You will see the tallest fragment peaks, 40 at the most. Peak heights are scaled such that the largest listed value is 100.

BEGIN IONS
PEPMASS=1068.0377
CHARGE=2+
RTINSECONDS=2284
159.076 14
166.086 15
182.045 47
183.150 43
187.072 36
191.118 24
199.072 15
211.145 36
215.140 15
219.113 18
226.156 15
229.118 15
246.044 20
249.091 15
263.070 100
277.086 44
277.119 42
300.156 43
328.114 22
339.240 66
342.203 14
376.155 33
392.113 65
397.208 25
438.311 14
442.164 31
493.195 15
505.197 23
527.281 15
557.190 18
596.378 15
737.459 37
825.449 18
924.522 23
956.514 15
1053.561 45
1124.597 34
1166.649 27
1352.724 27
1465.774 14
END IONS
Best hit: DALPIKVSAGGDVEIIDM[+15.9949]EF
Certainty: almost certain, 99%
Elemental formula: C94H151N21O33S; Calculated mass: 2134.0504 Da; Error: +4.9 ppm; Intensity explained: 50%; Bonds covered: 10 of 19; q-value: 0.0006; Source protein: Putative Quinol-cytochrome c reductase, FeS subunit, modulated with PRC-barrel (Modular protein) (NITMOv2_0734, A0A0K2G8A8); Taxon: Nitrospira moscoviensis; Neutral mass: 2134.061 Da; Order not shown by the fragments: D1-A2, I5-V7, S8-D12, V13-E14, M18-E19
Fragment assignments:
159.08  a2
166.09  y1
187.07  b2
277.12  y2-H2O
300.16  b3
339.24  int PIK
342.20  int VEI
376.16  int IDM[+15.9949]
392.11  int DM[+15.9949]E
397.21  b4
438.31  int PIKV
442.16  y3
493.20  y4-CH4SO
505.20  int IDM[+15.9949]E
557.19  y4
596.38  int PIKVSA
737.46  b7
1124.60  b12
1352.72  b14
1465.77  b15

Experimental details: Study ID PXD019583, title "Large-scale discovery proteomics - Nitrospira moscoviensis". Sampled organism(s): Nitrospira moscoviensis. Conditions of this sample: strain: M-1; genome: NZ_CP011801.1; material: cells; medium: NOB mineral salts medium with nitrite; setting: membrane bioreactor, steady state; extract: membrane protein fraction (DDM solubilised). Proteolysis: chymotrypsin. The mass spectrometer was Q Exactive.